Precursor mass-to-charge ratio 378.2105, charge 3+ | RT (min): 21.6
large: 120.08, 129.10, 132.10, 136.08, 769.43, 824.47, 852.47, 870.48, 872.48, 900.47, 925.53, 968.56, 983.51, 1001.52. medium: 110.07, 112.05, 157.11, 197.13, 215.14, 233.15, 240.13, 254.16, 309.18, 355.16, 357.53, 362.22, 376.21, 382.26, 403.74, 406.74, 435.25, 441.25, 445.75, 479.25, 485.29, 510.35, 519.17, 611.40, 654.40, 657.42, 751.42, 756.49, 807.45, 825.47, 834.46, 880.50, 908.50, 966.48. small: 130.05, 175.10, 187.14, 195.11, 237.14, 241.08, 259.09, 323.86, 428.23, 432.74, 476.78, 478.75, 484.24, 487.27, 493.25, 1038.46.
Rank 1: RPKKSGDMTL (prob. 0.99)
Mods: none
Elemental formula: C47H85N15O15S
Explained intensity: 36%
Bond coverage: 7 of 9
Neutral mass: 1131.610 Da
Stretches of unproven order: R1-P2, S5-G6
Annotation: 132.10: y1, 215.14: y2-H2O, 233.15: y2, 237.14: b2-NH3, 254.16: b2, 376.21: b7-H2O++, 382.26: b3, 510.35: b4, 654.40: b6, 751.42: b7-H2O, 769.43: b7, 872.48: a8, 900.47: b8, 983.51: b9-H2O, 1001.52: b9

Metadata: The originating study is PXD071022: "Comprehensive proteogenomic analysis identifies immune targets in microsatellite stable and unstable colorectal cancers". Taxonomy: Homo sapiens. Recorded for this sample: material: primary tumor tissue (colon); clinical group: mucinous adenocarcinoma; extract: HLA class I peptides (W6/32 immunoprecipitation). Prep note: protease digestion skipped. Which instrument? Orbitrap Ascend.